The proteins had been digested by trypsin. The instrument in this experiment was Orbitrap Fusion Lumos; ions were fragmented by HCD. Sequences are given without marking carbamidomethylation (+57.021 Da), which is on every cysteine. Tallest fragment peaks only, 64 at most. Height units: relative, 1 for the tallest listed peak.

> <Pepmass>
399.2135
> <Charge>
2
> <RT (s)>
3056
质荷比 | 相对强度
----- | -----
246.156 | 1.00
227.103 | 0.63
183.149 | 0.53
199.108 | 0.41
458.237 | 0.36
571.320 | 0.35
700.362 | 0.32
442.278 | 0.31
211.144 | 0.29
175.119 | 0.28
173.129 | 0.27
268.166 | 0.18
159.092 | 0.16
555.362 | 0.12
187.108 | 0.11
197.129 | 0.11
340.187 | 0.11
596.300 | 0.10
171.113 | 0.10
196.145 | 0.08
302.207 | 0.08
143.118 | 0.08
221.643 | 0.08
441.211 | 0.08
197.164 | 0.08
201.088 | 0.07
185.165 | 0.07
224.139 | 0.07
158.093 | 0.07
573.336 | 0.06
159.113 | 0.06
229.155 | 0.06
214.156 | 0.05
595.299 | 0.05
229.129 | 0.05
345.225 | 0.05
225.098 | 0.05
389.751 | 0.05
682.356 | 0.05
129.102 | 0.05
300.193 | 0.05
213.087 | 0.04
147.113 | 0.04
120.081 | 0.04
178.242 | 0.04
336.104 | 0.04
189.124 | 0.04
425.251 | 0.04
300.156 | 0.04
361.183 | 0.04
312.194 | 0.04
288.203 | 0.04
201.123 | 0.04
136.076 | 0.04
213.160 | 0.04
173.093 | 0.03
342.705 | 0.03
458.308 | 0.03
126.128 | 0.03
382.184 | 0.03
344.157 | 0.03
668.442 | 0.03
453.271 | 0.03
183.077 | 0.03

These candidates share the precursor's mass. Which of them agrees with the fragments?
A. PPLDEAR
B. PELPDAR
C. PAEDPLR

The answer is B.

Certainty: very high
Assignments:
- 158.093: y1-NH3
- 175.119: y1
- 183.149: int. LP-CO
- 199.108: a2
- 211.144: int. LP
- 213.087: int. PD
- 227.103: b2
- 229.129: y2-NH3
- 246.156: y2
- 312.194: a3
- 340.187: b3
- 344.157: y3-NH3
- 361.183: y3
- 441.211: y4-NH3
- 458.237: y4
- 571.320: y5
- 682.356: y6-H2O
- 700.362: y6